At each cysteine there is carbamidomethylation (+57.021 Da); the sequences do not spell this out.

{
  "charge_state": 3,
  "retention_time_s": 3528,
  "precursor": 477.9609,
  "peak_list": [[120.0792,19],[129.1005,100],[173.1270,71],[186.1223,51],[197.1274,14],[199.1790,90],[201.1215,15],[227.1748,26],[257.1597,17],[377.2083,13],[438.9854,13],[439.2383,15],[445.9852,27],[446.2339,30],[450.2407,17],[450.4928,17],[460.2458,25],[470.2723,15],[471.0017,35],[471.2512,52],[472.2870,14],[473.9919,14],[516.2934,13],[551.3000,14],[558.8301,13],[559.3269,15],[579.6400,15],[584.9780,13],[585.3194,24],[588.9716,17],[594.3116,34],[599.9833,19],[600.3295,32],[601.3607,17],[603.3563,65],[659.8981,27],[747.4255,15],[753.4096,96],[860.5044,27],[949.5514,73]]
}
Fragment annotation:
y8: 949.55
y11++: 603.36
y12++: 659.90
b2: 227.17
y10-NH3++: 559.33
a2: 199.18
precursor-NH3+++: 472.29
int AGK: 257.16
int FKFQ: 551.30
imm(F): 120.08
Call: LLAGKPVFKFQLA
Confidence in the match: 0.90
Other possibilities: none found
Molecular formula: C71H114N16O15 | Explained intensity: 29% | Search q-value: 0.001 | From protein: Secretoglobin family 1D member 1 (SCGB1D1, O95968) | Neutral mass: 1430.861 Da | Order taken from the database: A3-K5, P6-A13

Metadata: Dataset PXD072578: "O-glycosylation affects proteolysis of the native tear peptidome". The sample analysed here came from Homo sapiens. No protease digestion was performed before the peptides were measured. Instrument = Orbitrap Eclipse; fragmentation = HCD.